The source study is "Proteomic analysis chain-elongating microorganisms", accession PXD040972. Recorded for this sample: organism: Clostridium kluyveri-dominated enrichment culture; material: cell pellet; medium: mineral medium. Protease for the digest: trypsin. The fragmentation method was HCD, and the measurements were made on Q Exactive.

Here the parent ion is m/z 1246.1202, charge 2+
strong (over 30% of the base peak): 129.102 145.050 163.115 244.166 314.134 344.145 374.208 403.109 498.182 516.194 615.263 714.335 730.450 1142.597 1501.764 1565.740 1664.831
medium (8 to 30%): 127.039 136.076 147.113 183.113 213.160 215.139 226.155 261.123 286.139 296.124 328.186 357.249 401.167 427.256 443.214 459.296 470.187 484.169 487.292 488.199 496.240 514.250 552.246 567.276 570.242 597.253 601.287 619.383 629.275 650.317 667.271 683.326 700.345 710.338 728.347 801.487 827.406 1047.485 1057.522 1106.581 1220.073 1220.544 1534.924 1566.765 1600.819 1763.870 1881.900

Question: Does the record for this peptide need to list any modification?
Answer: Yes. The peptide carries the following: deamidation on N14 and oxidation on M15.

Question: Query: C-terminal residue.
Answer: K, lysine.

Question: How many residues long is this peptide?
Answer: 24 residues long.

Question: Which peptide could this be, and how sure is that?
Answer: {"IGDDDIVVVGGTEN(+0.98)M(+15.99)SAAPYLLPK": 0.95}

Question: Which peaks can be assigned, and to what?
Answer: 516.194 b5; 730.450 y6; 244.166 y2; 498.182 b5-18; 374.208 int PYL; 1565.740 y15; 1664.831 y16; 344.145 int DDI; 129.102 y1-18; 403.109 int GDDD; 629.275 b6; 728.347 b7; 601.287 a6; 147.113 y1; 401.167 b4; 487.292 int PYLL; 443.214 int DDIV; 328.186 int DIV; 357.249 y3; 488.199 a5; 286.139 b3; 226.155 y2-18; 801.487 y7; 1106.581 y10; 1600.819 y16-64; 136.076 imm Y; 427.256 int DIVV; 710.338 b7-18

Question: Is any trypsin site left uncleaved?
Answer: No site was missed.